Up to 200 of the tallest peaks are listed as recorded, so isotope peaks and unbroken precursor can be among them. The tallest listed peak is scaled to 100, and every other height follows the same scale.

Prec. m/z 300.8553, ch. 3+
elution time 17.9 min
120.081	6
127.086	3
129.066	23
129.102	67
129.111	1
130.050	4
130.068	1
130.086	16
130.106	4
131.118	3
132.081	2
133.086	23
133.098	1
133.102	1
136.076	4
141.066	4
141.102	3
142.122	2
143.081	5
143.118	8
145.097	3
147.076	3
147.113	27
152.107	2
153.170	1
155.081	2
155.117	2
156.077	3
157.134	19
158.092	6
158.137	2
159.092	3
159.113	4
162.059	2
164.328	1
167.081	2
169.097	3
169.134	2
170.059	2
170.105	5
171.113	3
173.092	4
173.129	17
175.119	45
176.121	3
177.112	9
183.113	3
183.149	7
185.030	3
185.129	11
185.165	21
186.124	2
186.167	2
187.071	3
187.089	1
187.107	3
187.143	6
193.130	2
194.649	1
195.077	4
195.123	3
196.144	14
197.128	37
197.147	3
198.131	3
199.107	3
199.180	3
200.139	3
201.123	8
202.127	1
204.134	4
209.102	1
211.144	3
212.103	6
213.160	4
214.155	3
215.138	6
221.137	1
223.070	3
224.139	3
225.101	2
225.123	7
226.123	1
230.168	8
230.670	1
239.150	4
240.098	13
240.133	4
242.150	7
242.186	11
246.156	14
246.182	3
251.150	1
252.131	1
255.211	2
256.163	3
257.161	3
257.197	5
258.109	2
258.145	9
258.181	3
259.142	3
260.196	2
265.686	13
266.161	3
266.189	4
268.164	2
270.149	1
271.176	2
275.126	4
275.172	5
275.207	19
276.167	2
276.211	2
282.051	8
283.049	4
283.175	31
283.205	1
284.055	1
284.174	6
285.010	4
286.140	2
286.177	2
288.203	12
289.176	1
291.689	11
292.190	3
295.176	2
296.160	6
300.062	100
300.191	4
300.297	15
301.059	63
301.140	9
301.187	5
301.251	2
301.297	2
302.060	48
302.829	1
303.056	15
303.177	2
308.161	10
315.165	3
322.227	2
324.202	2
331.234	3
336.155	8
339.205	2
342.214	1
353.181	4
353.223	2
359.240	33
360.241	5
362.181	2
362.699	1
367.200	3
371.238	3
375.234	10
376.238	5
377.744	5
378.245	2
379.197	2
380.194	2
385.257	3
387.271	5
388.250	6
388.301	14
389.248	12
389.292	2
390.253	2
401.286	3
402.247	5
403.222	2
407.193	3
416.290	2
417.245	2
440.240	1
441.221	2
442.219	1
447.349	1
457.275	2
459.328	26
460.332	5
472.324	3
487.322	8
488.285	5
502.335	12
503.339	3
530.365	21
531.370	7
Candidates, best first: {"QIEAKALK": "75%", "EQLAALKK": "10%", "other": "15%"}
Observed mass: 899.544 Da
Peak labels for the leading candidate: 129.102 -> y1-H2O | 130.086 -> y1-NH3 | 147.113 -> y1 | 214.155 -> a2 | 224.139 -> b2-H2O | 225.123 -> b2-NH3 | 230.168 -> y4(2+) | 230.670 -> y4(2+) M+1 | 242.150 -> b2 | 242.186 -> y2-H2O | 260.196 -> y2 | 265.686 -> y5(2+) | 266.189 -> y5(2+) M+1 | 295.176 -> parent-NH3(3+) | 331.234 -> y3 | 353.181 -> b3-H2O | 377.744 -> y7-H2O(2+) | 378.245 -> y7-H2O(2+) M+1 | 459.328 -> y4 | 460.332 -> y4 M+1 | 530.365 -> y5 | 531.370 -> y5 M+1

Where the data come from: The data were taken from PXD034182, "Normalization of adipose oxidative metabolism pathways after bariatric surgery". Species of origin: Homo sapiens. Tissue lysed in 1% sodium deoxycholate, top-12 serum protein depletion, reduction, alkylation, trypsin in-solution digestion, C18 desalting; nanoLC (Easy-nLC1200, C18) coupled to Q Exactive HF, label-free DDA. Sample details: material: subcutaneous abdominal adipose tissue; clinical group: morbid obesity; time: baseline (at surgery). Proteins were subjected to digestion with trypsin. Spectra from Q Exactive HF, fragmentation method HCD.